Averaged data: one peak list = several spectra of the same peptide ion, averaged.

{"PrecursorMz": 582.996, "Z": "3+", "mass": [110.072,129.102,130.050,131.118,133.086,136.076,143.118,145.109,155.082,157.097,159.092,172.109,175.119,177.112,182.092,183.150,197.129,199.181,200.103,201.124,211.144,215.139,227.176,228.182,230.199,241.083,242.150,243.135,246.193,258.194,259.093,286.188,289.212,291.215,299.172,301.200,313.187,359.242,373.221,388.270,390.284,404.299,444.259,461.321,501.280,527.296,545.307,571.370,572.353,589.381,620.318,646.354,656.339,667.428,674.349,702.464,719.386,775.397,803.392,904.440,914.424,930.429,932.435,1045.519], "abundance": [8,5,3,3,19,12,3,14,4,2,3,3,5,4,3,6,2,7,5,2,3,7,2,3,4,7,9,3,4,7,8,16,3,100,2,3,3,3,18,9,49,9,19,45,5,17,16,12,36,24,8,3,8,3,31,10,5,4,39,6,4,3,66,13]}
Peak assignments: whole tag at 145.109; internal-QA-CO at 172.109; internal-LI-CO at 199.181; internal-QA at 200.103; internal-EL-CO at 215.139; internal-LI at 227.176; a(1)+ at 230.199; internal-EE-H2O at 241.083; internal-IQ at 242.150; internal-EL at 243.135; b(1)+ at 258.194; internal-EE at 259.093; y(1)+ at 291.215; internal-QAV at 299.172; internal-IQA at 313.187; b(2)+ at 373.221; y(2)+ at 390.284; b(3)+ at 444.259; y(3)+ at 461.321; b(4)-H2O+ at 527.296; b(4)+ at 545.307; y(4)-H2O+ at 571.370; y(4)-NH3+ at 572.353; y(4)+ at 589.381; a(5)+ at 646.354; b(5)-H2O+ at 656.339; b(5)+ at 674.349; y(5)+ at 702.464; a(6)+ at 775.397; b(6)+ at 803.392; a(7)+ at 904.440; b(7)-H2O+ at 914.424; b(7)+ at 932.435; b(8)+ at 1045.519
Proposed sequence: [iTRAQ4plex]-LDATEEELIQAVK[iTRAQ4plex]
Probability correct: 99%
Mods: an iTRAQ 4-plex tag on the N-terminus and an iTRAQ 4-plex tag on K13; Elemental formula: C71[13C]6H131N17[15N]2O26; Bonds covered: 12 of 12

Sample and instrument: Organism of origin: Plasmodium falciparum. Acquired with HCD fragmentation.